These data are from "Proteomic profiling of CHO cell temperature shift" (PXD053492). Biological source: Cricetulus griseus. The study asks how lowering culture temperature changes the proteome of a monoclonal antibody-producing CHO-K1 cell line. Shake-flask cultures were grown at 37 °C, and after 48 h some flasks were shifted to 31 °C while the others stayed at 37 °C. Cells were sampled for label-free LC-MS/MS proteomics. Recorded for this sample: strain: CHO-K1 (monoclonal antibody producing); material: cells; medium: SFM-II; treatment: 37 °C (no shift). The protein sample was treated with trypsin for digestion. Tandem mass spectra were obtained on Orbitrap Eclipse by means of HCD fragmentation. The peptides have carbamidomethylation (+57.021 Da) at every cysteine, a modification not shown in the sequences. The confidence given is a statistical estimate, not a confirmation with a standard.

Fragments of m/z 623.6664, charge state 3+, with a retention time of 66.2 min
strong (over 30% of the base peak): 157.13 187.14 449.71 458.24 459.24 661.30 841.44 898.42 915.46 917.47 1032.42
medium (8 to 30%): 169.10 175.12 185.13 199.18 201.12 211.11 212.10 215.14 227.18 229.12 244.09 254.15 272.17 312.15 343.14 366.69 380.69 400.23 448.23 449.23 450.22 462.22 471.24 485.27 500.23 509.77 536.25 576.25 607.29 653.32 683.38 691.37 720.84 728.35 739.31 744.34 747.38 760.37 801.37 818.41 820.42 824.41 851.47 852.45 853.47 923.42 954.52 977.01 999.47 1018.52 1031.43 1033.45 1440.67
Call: ILQDKDGALPATM(+15.99)VQPR
Probability: 99%
Elemental formula: C80H137N23O26S; Calculated mass: 1867.9826 Da; Mass error: -2.8 ppm; Explained intensity: 26%; Bond coverage: 8 of 16; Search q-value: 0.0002; Measured neutral mass: 1867.977 Da; Residues the ladder does not order: Q3-A8, T12-V14
Labelled peaks: 175.12 -> y1, 199.18 -> a2, 227.18 -> b2, 244.09 -> internal-DGA, 272.17 -> y2, 400.23 -> y3, 449.23 -> y8-H2O++, 458.24 -> y8++, 485.27 -> internal-LQDK, 683.38 -> y6-CH4SO, 691.37 -> y13-H2O++, 747.38 -> y6, 818.41 -> y7, 824.41 -> b8-NH3, 841.44 -> b8, 851.47 -> y8-CH4SO, 915.46 -> y8, 954.52 -> b9
Likely co-fragmented peptide: ALSDHHVYLEGTLLKPNMVTPGHACTQK/5 at m/z 624.32, with 185.13 -> b2, 536.25 -> y4, 661.30 -> b6, 744.34 -> y6, 760.37 -> b7, 801.37 -> y7, 898.42 -> y8, 999.47 -> y9, 1440.67 -> y13